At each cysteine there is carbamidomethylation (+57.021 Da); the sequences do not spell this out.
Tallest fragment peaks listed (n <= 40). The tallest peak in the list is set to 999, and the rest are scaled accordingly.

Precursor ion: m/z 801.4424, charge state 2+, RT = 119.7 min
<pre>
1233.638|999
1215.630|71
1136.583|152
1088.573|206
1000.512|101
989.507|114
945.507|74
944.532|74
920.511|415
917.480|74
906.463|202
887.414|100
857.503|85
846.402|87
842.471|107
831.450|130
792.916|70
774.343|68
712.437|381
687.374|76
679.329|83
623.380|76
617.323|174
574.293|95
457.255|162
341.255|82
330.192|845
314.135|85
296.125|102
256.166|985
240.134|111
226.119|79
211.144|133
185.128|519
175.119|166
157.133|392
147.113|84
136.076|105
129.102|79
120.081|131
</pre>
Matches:
- ALALPSEPAEYLLSK [secure, 99%]
Modifications: none
Theoretical neutral mass: 1600.8712 Da
Precursor error: -0.6 ppm
Explained intensity: 55%
Bonds covered: 7 of 14
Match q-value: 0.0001
Protein's organism: Mycobacterium tuberculosis
Measured neutral mass: 1600.870 Da
Annotation: 129.102: y1-H2O, 136.076: Imm-Y, 147.113: y1, 157.133: a2, 185.128: b2, 211.144: int. LP, 256.166: b3, 296.125: int. PSE-H2O, 314.135: int. PSE, 617.323: y11²⁺, 623.380: y5, 687.374: int. PAEYLL, 920.511: y8, 1136.583: y10, 1215.630: y11-H2O, 1233.638: y11
Apparently also in the isolation window: AGPPTVHSEIVPAAAVPTLVDM[+15.9949]SK (3+, m/z 801.76): 226.119: b3, 906.463: y8, 989.507: b10, 1088.573: b11

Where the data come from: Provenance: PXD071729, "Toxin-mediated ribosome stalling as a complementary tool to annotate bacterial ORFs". The sample originates from Mycobacterium tuberculosis H37Rv. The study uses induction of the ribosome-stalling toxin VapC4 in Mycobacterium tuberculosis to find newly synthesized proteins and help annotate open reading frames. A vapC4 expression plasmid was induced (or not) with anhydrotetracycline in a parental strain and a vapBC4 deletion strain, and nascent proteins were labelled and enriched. Proteolysis: trypsin. The instrument was Orbitrap Eclipse.